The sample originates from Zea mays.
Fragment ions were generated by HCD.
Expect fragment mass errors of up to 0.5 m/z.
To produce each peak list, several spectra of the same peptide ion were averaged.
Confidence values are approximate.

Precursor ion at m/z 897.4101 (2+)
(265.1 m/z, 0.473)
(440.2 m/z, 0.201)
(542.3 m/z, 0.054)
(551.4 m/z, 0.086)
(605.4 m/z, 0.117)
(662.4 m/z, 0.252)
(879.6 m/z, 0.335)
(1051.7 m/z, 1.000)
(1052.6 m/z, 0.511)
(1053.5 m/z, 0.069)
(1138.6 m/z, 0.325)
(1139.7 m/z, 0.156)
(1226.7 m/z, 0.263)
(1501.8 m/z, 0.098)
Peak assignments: 605.4 (y5), 662.4 (y6 +G), 1051.7 (y9 +PEY), 1138.6 (y10 +S), 1501.8 (y13 +FES), 440.2 (b3 +EYF), 551.4 (b4-H2O), 265.1 (a2), 1052.6 (y9 13C), 1139.7 (y10 13C)
Proposed peptide: EYFESSPEYGHLAHK
Confidence in the match: good, 90%
Other possibilities: n/a
Mods: none
Chemical formula: C82H112N20O26
Matched intensity: 82%
Order taken from the database: E1-Y2, E4-S5, P7-Y9, H11-K15